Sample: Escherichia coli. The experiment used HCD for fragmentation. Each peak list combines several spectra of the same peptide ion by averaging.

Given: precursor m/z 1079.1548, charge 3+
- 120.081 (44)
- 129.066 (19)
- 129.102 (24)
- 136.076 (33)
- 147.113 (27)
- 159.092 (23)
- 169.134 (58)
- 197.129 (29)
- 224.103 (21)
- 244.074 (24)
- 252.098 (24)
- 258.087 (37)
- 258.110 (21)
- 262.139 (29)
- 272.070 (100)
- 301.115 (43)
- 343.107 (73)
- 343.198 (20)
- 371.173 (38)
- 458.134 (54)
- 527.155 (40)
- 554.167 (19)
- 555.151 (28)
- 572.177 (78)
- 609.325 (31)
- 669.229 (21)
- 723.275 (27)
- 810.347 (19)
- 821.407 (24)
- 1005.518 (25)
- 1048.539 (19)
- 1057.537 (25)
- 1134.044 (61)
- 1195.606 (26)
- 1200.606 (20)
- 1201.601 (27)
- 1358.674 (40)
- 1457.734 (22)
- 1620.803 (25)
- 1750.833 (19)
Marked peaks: y1 +K at 147.113; y2 +D at 262.139; y5 +SFI at 609.325; y7 +PD at 821.407; y9 +AR at 1048.539; y10 +F at 1195.606; y11 +Y at 1358.674; y12 +V at 1457.734; y13 +Y at 1620.803; y18^2 at 1134.044; b2 +Q(pyro)C(cam) at 272.070; b3 +A at 343.107; b4 +D at 458.134; b5 +N at 572.177; b6 +P at 669.229; y1-H2O at 129.102; b5-H2O at 554.167; b5-NH3 at 555.151; a2 at 244.074; internal-PV-CO at 169.134; internal-PV at 197.129; internal-PC(cam) at 258.087; internal-ADN at 301.115; internal-PC(cam)L at 371.173; internal-PC(cam)LFEY at 810.347; immonium F at 120.081; immonium Y at 136.076
Potential peptides: {"Q(pyro)C(cam)ADNPVSNPC(cam)LFEYVYFARPDSFIDK": 0.99}
Modifications: cyclisation to pyroglutamate on Q1, carbamidomethylation on C2 and carbamidomethylation on C11; Matched intensity: 77%; Species: Escherichia coli; Order not shown by the fragments: Q1-C2, V7-N9, P10-E14, A19-R20, P21-D22, S23-I25